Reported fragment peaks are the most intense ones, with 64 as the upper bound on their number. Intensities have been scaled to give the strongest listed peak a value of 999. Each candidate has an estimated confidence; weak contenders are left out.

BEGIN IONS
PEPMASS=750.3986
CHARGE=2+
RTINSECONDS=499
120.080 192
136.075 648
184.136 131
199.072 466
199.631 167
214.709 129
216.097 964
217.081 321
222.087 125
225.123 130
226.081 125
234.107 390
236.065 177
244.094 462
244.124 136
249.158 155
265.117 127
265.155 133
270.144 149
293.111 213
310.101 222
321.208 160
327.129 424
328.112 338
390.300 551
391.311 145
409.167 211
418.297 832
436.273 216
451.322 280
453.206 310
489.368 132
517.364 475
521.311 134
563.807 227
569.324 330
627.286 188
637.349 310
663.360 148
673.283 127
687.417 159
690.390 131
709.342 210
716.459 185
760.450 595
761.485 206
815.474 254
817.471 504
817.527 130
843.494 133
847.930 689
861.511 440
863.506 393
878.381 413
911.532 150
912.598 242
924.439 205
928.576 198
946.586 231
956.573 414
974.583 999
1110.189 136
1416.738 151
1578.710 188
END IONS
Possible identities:
1. [TMTpro]-IVNETLYENT	99%
Modifications: a TMTpro tag on the N-terminus; Precursor mass error: -0.9 ppm; Intensity explained: 36%; Bond coverage: 5 of 9; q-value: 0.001; Cleavage: one end was not made by the enzyme
Peak identities:
b6: 974.583
y2-H2O: 216.097
b1: 418.297
imm. Y: 136.075
b4: 760.450
a1: 390.300
b2: 517.364
b6-H2O: 956.573
y2: 234.107
y2-NH3: 217.081
a6: 946.586
b5-H2O: 843.494
a2: 489.368

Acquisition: The sample analysed here came from Homo sapiens. Sample details: run type: fraction series; material: spinal cord tissue; extract: high-pH reversed-phase peptide fraction; fraction: 56. Enzymatic digestion was performed using trypsin. Instrument = Orbitrap Astral; fragmentation = HCD.